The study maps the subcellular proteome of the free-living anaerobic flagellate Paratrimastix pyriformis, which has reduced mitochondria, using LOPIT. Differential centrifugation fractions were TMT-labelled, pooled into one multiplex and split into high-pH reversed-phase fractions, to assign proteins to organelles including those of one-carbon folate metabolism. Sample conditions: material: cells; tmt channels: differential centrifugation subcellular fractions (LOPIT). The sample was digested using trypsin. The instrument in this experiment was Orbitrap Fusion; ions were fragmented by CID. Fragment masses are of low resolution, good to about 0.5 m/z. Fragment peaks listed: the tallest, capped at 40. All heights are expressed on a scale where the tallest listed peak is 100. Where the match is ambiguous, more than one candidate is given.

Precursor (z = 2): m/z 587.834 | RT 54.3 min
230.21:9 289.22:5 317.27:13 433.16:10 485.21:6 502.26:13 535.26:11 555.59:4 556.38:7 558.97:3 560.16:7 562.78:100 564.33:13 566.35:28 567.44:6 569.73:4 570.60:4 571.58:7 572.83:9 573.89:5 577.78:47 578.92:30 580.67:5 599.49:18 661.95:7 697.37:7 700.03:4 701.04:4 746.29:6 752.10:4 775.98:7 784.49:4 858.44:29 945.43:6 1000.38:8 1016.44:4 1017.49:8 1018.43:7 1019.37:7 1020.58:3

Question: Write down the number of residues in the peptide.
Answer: The peptide has 9 residues.

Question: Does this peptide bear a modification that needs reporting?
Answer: Yes, list a TMT 6/10/11-plex tag on the N-terminus.

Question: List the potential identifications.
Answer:
#1 (tmt)-SPAVLSSER [near certain, 99%]

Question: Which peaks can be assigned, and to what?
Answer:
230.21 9 unknown
289.22 5 a1
317.27 13 b1
433.16 10 unknown
485.21 6 b3
502.26 13 unknown
535.26 11 unknown
555.59 4 unknown
556.38 7 a4
558.97 3 unknown
560.16 7 unknown
562.78 100 unknown
564.33 13 unknown
566.35 28 b4-H2O
567.44 6 b4-H2O M+1
569.73 4 unknown
570.60 4 unknown
571.58 7 unknown
572.83 9 unknown
573.89 5 unknown
577.78 47 unknown
578.92 30 unknown
580.67 5 unknown
599.49 18 unknown
661.95 7 unknown
697.37 7 b5
700.03 4 unknown
701.04 4 unknown
746.29 6 unknown
752.10 4 unknown
775.98 7 unknown
784.49 4 b6
858.44 29 y8
945.43 6 unknown
1000.38 8 b8
1016.44 4 unknown
1017.49 8 unknown
1018.43 7 unknown
1019.37 7 unknown
1020.58 3 unknown